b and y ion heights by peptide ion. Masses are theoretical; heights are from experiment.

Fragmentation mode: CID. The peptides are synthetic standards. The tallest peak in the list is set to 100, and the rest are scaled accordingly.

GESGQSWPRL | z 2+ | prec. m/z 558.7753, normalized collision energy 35
187.071 4 b2
274.103 4 b3
288.203 6 y2
331.125 1 b4
385.256 100 y3
393.716 2 y6²⁺
422.227 1 y7²⁺
459.183 8 b5
465.743 33 y8²⁺
493.228 19 b9²⁺
530.265 5 y9²⁺
546.215 8 b6
571.335 25 y4
658.367 30 y5
732.295 26 b7
786.426 6 y6
829.348 2 b8
843.447 7 y7
930.479 12 y8
985.449 1 b9

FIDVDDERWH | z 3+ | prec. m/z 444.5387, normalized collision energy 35
156.077 2 y1
159.090 1 immonium W
249.632 1 y3²⁺
261.160 7 b2
314.154 8 y4²⁺
342.156 1 y2
371.667 3 y5²⁺
376.187 1 b3
475.255 1 b4
478.715 5 y7²⁺
498.257 1 y3
536.228 100 y8²⁺
590.282 1 b5
592.770 5 y9²⁺
627.300 1 y4
705.309 2 b6
742.327 1 y5
834.352 1 b7
857.354 1 y6
956.422 1 y7
990.453 1 b8
1071.449 1 y8

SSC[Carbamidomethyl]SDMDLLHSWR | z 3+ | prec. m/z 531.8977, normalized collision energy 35
175.071 6 b2
175.119 6 y1
181.103 1 y2²⁺
224.619 1 y3²⁺
293.148 2 y4²⁺
335.102 2 b3
349.690 1 y5²⁺
361.198 1 y2
406.232 5 y6²⁺
422.134 1 b4
448.230 4 y3
463.746 3 y7²⁺
529.266 1 y8²⁺
537.161 1 b5
573.731 1 b10²⁺
585.289 4 y4
586.779 12 y9²⁺
617.247 1 b11²⁺
630.296 35 y10²⁺
668.201 1 b6
698.373 2 y5
710.287 100 b12²⁺
710.311 100 y11²⁺
753.827 6 y12²⁺
783.228 1 b7
811.457 1 y6
896.312 1 b8
926.484 1 y7
1009.396 1 b9
1057.525 1 y8
1172.552 1 y9

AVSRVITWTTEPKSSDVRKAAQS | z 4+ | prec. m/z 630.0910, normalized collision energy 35
171.113 1 b2
234.108 1 y2
252.642 1 y5²⁺
257.161 1 b5²⁺
258.145 1 b3
292.163 1 y8³⁺
305.146 2 y3
313.703 1 b6²⁺
321.174 1 y9³⁺
330.693 1 y6²⁺
350.184 1 y10³⁺
364.227 1 b7²⁺
376.183 1 y4
414.246 1 b4
437.741 3 y8²⁺
468.248 1 y13³⁺
481.257 1 y9²⁺
490.609 1 b13³⁺
504.278 1 y5
513.314 1 b5
524.773 1 y10²⁺
535.613 1 y15³⁺
548.630 1 b15³⁺
558.314 1 b10²⁺
586.972 4 b16³⁺
588.820 1 y11²⁺
597.639 1 y16³⁺
619.995 1 b17³⁺
622.835 1 b11²⁺
626.398 1 b6
637.347 5 y12²⁺
660.379 1 y6
671.362 8 b12²⁺
701.868 1 y13²⁺
702.039 1 y19³⁺
714.727 3 b19³⁺
727.446 4 b7
735.409 1 b13²⁺
738.406 1 b20³⁺
754.073 1 y20³⁺
759.447 1 y7
762.085 2 b21³⁺
802.916 3 y15²⁺
804.771 10 b22³⁺
822.441 1 b15²⁺
874.474 1 y8
879.955 100 b16²⁺
895.955 1 y16²⁺
913.525 5 b8
929.489 1 b17²⁺
946.479 1 y17²⁺
961.506 1 y9
1003.021 1 y18²⁺
1014.573 1 b9
1048.538 1 y10
1052.555 1 y19²⁺
1071.587 1 b19²⁺
1107.105 1 b20²⁺
1115.621 1 b10
1130.606 1 y20²⁺
1142.624 1 b21²⁺
1176.633 1 y11
1244.663 4 b11
1273.686 1 y12
1341.716 1 b12

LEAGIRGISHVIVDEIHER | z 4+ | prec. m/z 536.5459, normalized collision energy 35
175.119 7 y1
185.440 6 y4³⁺
221.114 15 y3²⁺
228.454 2 y5³⁺
243.134 30 b2
277.656 24 y4²⁺
304.162 10 y2
314.171 4 b3
320.692 1 b6²⁺
337.514 1 y8³⁺
342.177 13 y5²⁺
345.530 2 b10³⁺
349.203 1 b7²⁺
371.193 5 b4
378.552 3 b11³⁺
399.691 6 y6²⁺
405.745 4 b8²⁺
416.223 9 y10³⁺
416.247 9 b12³⁺
441.220 38 y3
445.233 14 y11³⁺
449.225 9 y7²⁺
449.261 9 b9²⁺
449.270 9 b13³⁺
482.928 6 y12³⁺
484.277 6 b5
487.612 9 b14³⁺
501.935 7 y13³⁺
505.767 45 y8²⁺
517.791 44 b10²⁺
530.626 25 b15³⁺
554.305 12 y4
555.301 20 y9²⁺
567.325 38 b11²⁺
568.321 19 b16³⁺
591.664 2 y15³⁺
610.671 51 y16³⁺
623.831 22 y10²⁺
623.867 22 b12²⁺
640.378 11 b6
657.022 7 b18³⁺
667.347 9 y11²⁺
673.401 18 b13²⁺
677.364 100 y18³⁺
683.347 34 y5
697.399 11 b7
723.889 8 y12²⁺
730.915 40 b14²⁺
752.399 7 y13²⁺
795.436 61 b15²⁺
798.374 21 y6
810.483 5 b8
830.450 3 y14²⁺
897.442 23 y7
897.515 23 b9
915.503 1 y16²⁺
920.507 1 b17²⁺
985.029 1 b18²⁺
1010.527 17 y8
1015.543 1 y18²⁺
1034.574 2 b10
1109.595 1 y9
1133.643 1 b11
1246.654 1 y10
1246.727 1 b12

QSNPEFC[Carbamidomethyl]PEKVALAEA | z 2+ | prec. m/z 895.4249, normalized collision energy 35
290.135 3 y3
330.141 4 b3
403.219 5 y4
415.735 1 y8²⁺
427.194 1 b4
464.261 1 y9²⁺
474.256 4 y5
544.276 1 y10²⁺
556.236 4 b5
573.324 2 y6
609.266 1 b10²⁺
658.801 2 b11²⁺
682.332 1 y12²⁺
694.319 5 b12²⁺
701.419 7 y7
703.305 18 b6
730.858 9 y13²⁺
750.861 31 b13²⁺
786.380 66 b14²⁺
787.880 6 y14²⁺
830.462 2 y8
831.396 2 y15²⁺
850.901 100 b15²⁺
863.335 33 b7
927.515 28 y9
960.388 1 b8
1087.545 21 y10
1089.431 8 b9
1217.526 5 b10
1234.614 8 y11
1316.594 12 b11
1363.656 1 y12
1387.631 18 b12
1460.709 17 y13
1500.715 10 b13
1571.752 4 b14
1574.752 2 y14
1661.784 1 y15

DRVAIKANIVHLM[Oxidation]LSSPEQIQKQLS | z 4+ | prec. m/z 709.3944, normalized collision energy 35
219.134 2 y2
228.478 1 b6³⁺
252.157 1 b7³⁺
272.135 1 b2
278.166 1 b5²⁺
290.171 1 b8³⁺
302.177 1 y5²⁺
342.214 1 b6²⁺
347.193 1 y3
358.719 2 y6²⁺
371.204 1 b3
406.575 1 b11³⁺
422.748 1 y7²⁺
442.241 1 b4
444.270 1 b12³⁺
475.287 5 y4
487.269 1 y8²⁺
491.296 1 b9²⁺
493.282 4 b13³⁺
530.976 4 b14³⁺
535.796 8 y9²⁺
555.325 2 b5
579.312 3 y10²⁺
585.642 3 y15³⁺
588.998 7 b16³⁺
603.346 8 y5
609.359 6 b11²⁺
618.664 2 y16³⁺
621.349 3 b17³⁺
622.828 3 y11²⁺
656.359 16 y17³⁺
664.363 13 b18³⁺
665.901 6 b12²⁺
679.370 22 y12²⁺
683.420 100 b6
694.373 3 y18³⁺
716.430 2 y6
739.419 5 b13²⁺
744.744 7 b20³⁺
752.887 1 y13²⁺
754.457 2 b7
760.751 2 y20³⁺
787.430 1 b21³⁺
795.961 4 b14²⁺
798.446 2 y21³⁺
809.429 3 y14²⁺
839.477 7 b15²⁺
844.489 2 y7
855.147 2 y23³⁺
868.500 4 b8
872.815 1 b23³⁺
877.959 2 y15²⁺
882.993 20 b16²⁺
910.509 14 b24³⁺
927.493 2 y16²⁺
931.519 1 b17²⁺
973.531 1 y8
981.584 1 b9
984.035 1 y17²⁺
996.041 8 b18²⁺
1041.057 1 y18²⁺
1060.070 13 b19²⁺
1070.584 3 y9
1076.575 1 y19²⁺
1080.652 1 b10
1116.612 2 b20²⁺
1140.623 1 y20²⁺
1157.616 1 y10
1217.711 1 b11
1232.683 1 y22²⁺
1244.648 3 y11
1244.689 3 b22²⁺
1330.795 1 b12
1357.732 1 y12
1764.979 1 b16

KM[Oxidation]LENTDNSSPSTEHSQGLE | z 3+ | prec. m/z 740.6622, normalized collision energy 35
261.145 3 y2
276.138 2 b2
318.166 3 y3
367.181 1 b6²⁺
389.222 1 b3
400.183 1 y7²⁺
424.695 1 b7²⁺
446.225 1 y4
450.707 1 y8²⁺
481.716 4 b8²⁺
494.223 2 y9²⁺
518.264 3 b4
525.232 13 b9²⁺
542.749 62 y10²⁺
568.748 12 b10²⁺
586.265 11 y11²⁺
617.274 3 b11²⁺
629.781 6 y12²⁺
632.307 3 b5
660.790 4 b12²⁺
670.315 8 y6
686.802 8 y13²⁺
711.314 4 b13²⁺
733.355 2 b6
744.316 1 y14²⁺
775.836 2 b14²⁺
794.840 1 y15²⁺
799.358 3 y7
844.365 4 b15²⁺
848.382 6 b7
851.861 2 y16²⁺
887.881 7 b16²⁺
900.406 5 y8
916.382 2 y17²⁺
951.910 50 b17²⁺
962.425 5 b8
972.924 4 y18²⁺
980.421 47 b18²⁺
987.438 4 y9
1036.963 100 b19²⁺
1046.442 2 y19²⁺
1049.457 8 b9
1084.491 36 y10
1136.489 22 b10
1171.523 6 y11
1233.542 1 b11
1258.555 1 y12
1320.574 1 b12
1372.598 1 y13
1421.621 1 b13

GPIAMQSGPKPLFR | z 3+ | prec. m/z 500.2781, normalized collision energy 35
155.081 6 b2
175.119 1 y1
218.139 1 y3²⁺
266.666 1 y4²⁺
268.166 8 b3
322.187 1 y2
339.203 7 b4
379.240 1 y6²⁺
407.750 4 y7²⁺
435.271 1 y3
451.266 4 y8²⁺
470.243 3 b5
484.255 1 b10²⁺
515.296 9 y9²⁺
532.324 2 y4
580.816 44 y10²⁺
589.324 1 b12²⁺
598.302 1 b6
616.334 100 y11²⁺
660.419 1 y5
662.858 1 b13²⁺
672.876 74 y12²⁺
685.334 1 b7
721.403 1 y13²⁺
742.355 1 b8
757.472 1 y6
814.493 1 y7
839.408 1 b9
901.525 1 y8
967.503 1 b10
1029.584 1 y9